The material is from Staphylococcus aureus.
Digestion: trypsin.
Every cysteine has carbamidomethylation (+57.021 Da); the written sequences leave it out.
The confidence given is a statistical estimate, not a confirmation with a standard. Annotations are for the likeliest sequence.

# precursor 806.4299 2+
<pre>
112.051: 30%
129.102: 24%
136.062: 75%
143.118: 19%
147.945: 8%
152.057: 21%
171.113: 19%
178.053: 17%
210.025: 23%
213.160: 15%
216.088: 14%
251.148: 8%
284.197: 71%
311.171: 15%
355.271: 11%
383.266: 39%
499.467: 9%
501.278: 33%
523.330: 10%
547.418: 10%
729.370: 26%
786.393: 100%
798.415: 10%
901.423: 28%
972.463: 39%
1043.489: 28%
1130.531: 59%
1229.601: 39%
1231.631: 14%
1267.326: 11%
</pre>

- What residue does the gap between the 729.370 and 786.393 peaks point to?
  The gap amounts to 57.023; the matching residue is glycine (G) at residue mass 57.021.

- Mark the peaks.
  501.278 y4, 729.370 y6 +PM, 786.393 y7 +G, 901.423 y8 +D, 972.463 y9 +A, 1043.489 y10 +A, 1130.531 y11 +S, 1229.601 y12 +V, 171.113 b2 +GI, 284.197 b3 +L, 383.266 b4 +V, 143.118 a2, 355.271 a4, 213.160 internal LV

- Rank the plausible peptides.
  GILVVSAADGPMPQTR (very strong, 99%)

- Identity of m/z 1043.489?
  The ion y10 gives the peak at m/z 1043.489; it corresponds to the last 10 residues (AADGPMPQTR), charge 1+.

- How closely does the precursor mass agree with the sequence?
  The expected m/z is 806.4298, making the error +0.1 ppm.

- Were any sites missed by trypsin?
  No site was missed.

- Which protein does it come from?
  Elongation factor Tu (tuf, P64028), residues 102 to 117.